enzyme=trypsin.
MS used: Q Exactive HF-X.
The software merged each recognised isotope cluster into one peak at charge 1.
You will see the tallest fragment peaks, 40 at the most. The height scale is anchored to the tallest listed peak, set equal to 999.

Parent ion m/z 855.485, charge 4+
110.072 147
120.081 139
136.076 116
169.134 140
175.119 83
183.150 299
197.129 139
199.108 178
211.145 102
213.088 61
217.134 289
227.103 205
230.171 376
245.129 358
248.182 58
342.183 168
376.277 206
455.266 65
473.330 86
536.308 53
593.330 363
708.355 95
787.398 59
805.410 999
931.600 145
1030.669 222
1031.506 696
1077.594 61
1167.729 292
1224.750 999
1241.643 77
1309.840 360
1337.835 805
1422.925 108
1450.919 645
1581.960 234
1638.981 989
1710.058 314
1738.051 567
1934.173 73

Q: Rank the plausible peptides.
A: (tmt)-SSK(tmt)AVVHGILMGVPVPFPIPEPDGC(cam)K(tmt) - confident, 99%

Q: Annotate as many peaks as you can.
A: Imm-H = 110.072 | Imm-F = 120.081 | internal VP-CO = 169.134 | internal PI-CO = 183.150 | internal VP = 197.129 | internal PE-CO = 199.108 | internal PI = 211.145 | internal PD = 213.088 | internal PF-CO = 217.134 | internal PE = 227.103 | cleaved tag = 230.171 | internal PF = 245.129 | internal PFP = 342.183 | y1 = 376.277 | internal PFPI = 455.266 | y2 = 536.308 | y3 = 593.330 | y4 = 708.355 | y5-H2O = 787.398 | y5 = 805.410 | b5 = 931.600 | b6 = 1030.669 | y7 = 1031.506 | b7 = 1167.729 | b8 = 1224.750 | y9 = 1241.643 | a9 = 1309.840 | b9 = 1337.835 | a10 = 1422.925 | b10 = 1450.919 | b11 = 1581.960 | b12 = 1638.981 | a13 = 1710.058 | b13 = 1738.051 | b15 = 1934.173

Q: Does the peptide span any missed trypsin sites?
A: 1, C-terminal to K3.

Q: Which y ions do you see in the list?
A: y1, y2, y3, y4, y5, y7 and y9.